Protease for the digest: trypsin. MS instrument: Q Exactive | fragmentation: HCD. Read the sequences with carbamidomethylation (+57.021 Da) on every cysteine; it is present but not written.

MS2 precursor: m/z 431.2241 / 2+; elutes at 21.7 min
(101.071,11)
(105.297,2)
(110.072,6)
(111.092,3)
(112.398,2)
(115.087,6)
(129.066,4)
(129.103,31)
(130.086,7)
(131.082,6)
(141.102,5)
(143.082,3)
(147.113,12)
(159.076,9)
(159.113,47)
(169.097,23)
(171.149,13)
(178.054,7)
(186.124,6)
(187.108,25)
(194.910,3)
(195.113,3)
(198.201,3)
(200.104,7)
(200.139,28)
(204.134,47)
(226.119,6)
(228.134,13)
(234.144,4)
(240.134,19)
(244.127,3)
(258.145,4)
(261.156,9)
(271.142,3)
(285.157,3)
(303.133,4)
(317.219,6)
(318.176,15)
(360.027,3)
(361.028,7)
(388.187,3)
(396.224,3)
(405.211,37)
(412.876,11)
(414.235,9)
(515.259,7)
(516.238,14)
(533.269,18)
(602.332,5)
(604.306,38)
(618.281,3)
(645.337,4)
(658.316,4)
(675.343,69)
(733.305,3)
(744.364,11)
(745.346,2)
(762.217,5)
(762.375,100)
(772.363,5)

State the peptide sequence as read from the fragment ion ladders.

The precursor at m/z 431.2241 with charge 2+ has a neutral mass of 860.434 Da.

Reading from the C-terminal end, the y series starts at water plus a proton (19.018):
y1 147.113: +128.095 = K
y2 261.156: +114.043 = N
y3 318.176: +57.020 = G
y4 405.211: +87.035 = S
y5 533.269: +128.058 = Q
y6 604.306: +71.037 = A
y7 675.343: +71.037 = A
y8 762.375: +87.032 = S
Step from the last y ion to MH+: 99.07 = V

In the b series, reading runs from the N-terminus and begins at a proton (1.007):
b2 187.108: +186.101 = a gap, perhaps S + V
b3 258.145: +71.037 = A

The match is the peptide VSAAQSGNK. Its calculated mass is 860.435 Da.

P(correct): 99%
Ion assignments:
| m/z | ion |
|---|---|
| 101.07 | immonium Q |
| 115.09 | internal AA-CO |
| 129.10 | y1-H2O |
| 130.09 | y1-NH3 |
| 131.08 | internal SA-CO |
| 143.08 | internal AA |
| 147.11 | y1 |
| 159.08 | internal SA |
| 159.11 | a2 |
| 169.10 | b2-H2O |
| 187.11 | b2 |
| 200.10 | internal AQ |
| 240.13 | b3-H2O |
| 244.13 | y2-NH3 |
| 258.15 | b3 |
| 261.16 | y2 |
| 271.14 | internal AAQ |
| 318.18 | y3 |
| 388.19 | y4-NH3 |
| 405.21 | y4 |
| 515.26 | y5-H2O |
| 516.24 | y5-NH3 |
| 533.27 | y5 |
| 604.31 | y6 |
| 658.32 | y7-NH3 |
| 675.34 | y7 |
| 744.36 | y8-H2O |
| 745.35 | y8-NH3 |
| 762.38 | y8 |